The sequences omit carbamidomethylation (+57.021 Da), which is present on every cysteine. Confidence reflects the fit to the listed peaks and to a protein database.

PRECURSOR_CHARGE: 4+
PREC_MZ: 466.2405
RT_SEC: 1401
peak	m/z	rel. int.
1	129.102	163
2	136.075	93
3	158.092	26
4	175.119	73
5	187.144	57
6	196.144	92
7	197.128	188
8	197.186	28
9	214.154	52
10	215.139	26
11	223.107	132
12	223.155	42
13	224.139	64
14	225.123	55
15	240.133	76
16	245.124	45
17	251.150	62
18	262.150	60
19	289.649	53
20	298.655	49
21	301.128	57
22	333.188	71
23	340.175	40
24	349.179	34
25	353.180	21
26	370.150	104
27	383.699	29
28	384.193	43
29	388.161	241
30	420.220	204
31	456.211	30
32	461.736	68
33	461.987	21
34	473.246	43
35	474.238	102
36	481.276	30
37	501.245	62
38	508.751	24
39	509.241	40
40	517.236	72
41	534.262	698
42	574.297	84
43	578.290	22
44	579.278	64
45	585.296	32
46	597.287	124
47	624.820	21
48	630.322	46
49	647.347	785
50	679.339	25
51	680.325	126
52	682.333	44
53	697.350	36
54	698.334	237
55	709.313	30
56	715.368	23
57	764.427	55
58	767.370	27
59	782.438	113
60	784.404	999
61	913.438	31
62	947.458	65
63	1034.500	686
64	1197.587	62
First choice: QLEKDTISYHLNSASR (99%)
Precursor error: -0.1 ppm | Intensity explained: 83% | Bonds covered: 12 of 15 | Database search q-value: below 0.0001 | Order taken from the database: Q1-K4
Interpreted peaks: 136.075 immonium Y; 158.092 y1-17; 175.119 y1; 187.144 internal TI-28; 197.128 internal TI-18; 214.154 a2; 215.139 internal TI; 223.155 internal HL-28; 224.139 b2-18; 225.123 b2-17; 245.124 y2-17; 251.150 internal HL; 262.150 y2; 298.655 b5-18^2; 301.128 internal YH; 333.188 y3; 349.179 b6-18^2; 353.180 b3-18; 370.150 internal SYH-18; 383.699 y7-18^2; 384.193 y7-17^2; 388.161 internal SYH; 420.220 y4; 461.736 precursor-18^4; 461.987 precursor-17^4; 474.238 y8^2; 481.276 b4-18; 501.245 internal ISYH; 508.751 y9-18^2; 509.241 y9-17^2; 517.236 y5-17; 534.262 y5; 574.297 y10^2; 597.287 b5-17; 624.820 y11^2; 630.322 y6-17; 647.347 y6; 682.333 y12^2; 697.350 b6-18; 698.334 b6-17; 715.368 b6; 784.404 y7; 1034.500 y9; 1197.587 b10-18

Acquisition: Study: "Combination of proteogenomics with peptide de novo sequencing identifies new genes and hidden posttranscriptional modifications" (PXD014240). The sample was prepared from Sordaria macrospora. Recorded for this sample: strain: R19027 (wild type); genotype: wild type; genome: PRJNA391581; material: mycelium; time: 7 days; medium: BMM liquid medium; method: trypsin digestion, pH 8. The protein sample was treated with trypsin for digestion.